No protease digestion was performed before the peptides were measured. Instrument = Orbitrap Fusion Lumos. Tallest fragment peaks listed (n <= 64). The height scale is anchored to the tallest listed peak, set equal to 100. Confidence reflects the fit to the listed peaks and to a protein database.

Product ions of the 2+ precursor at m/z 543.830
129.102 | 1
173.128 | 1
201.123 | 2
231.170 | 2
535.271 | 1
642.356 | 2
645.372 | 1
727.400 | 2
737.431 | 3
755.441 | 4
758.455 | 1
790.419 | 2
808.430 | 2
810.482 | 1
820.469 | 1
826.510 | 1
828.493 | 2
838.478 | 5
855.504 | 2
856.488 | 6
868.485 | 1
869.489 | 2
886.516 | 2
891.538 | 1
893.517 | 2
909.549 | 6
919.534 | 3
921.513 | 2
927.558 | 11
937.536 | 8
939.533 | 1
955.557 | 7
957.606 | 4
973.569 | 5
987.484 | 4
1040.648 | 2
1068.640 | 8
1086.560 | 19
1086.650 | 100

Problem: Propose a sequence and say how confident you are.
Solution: EVREKLTVL
Estimated confidence: very strong, 99%

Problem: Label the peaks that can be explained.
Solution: y2 231.170, y8 957.606, b5 642.356, b6 755.441, b7 856.488, b8 955.557, b6-18 737.431, b7-18 838.478, a2 201.123, a7 828.493, a8 927.558, p 1086.650